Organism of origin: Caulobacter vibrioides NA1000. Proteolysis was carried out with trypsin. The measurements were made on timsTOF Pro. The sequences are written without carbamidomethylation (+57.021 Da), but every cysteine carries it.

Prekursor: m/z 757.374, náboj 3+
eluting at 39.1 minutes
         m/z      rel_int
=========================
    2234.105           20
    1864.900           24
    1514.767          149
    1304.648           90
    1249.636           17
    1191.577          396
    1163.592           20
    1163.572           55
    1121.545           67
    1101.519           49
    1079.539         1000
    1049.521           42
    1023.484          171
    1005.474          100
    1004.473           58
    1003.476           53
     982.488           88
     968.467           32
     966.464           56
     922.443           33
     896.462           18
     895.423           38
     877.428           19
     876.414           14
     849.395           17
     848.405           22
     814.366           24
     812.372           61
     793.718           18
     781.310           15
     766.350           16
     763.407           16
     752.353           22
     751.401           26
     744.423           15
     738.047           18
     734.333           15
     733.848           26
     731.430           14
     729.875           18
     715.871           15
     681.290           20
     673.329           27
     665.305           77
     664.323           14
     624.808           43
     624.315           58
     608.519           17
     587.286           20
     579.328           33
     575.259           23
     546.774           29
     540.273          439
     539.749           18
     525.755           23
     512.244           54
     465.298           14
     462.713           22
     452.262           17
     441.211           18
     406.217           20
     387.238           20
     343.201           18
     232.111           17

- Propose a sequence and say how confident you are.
  GALTHVGDGSAGPAPGLFCVAMGK (confident, 99%)

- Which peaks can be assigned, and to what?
  * 406.22 = y4
* 665.31 = y6
* 812.37 = y7
* 982.49 = y9
* 1079.54 = y10
* 540.27 = y10^2
* 624.32 = y12^2
* 1304.65 = y13
* 343.20 = b4
* 579.33 = b6
* 895.42 = b10
* 966.46 = b11
* 1023.48 = b12
* 512.24 = b12^2
* 1191.58 = b14
* 673.33 = b16^2
* 729.88 = b17^2
* 1864.90 = b20
* 968.47 = b21^2
* 877.43 = b10-H2O
* 1005.47 = b12-H2O
* 587.29 = b14-H2O^2
* 664.32 = b16-H2O^2

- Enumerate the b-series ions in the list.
  b4, b6, b10, b11, b12, b14, b16, b17, b20 and b21.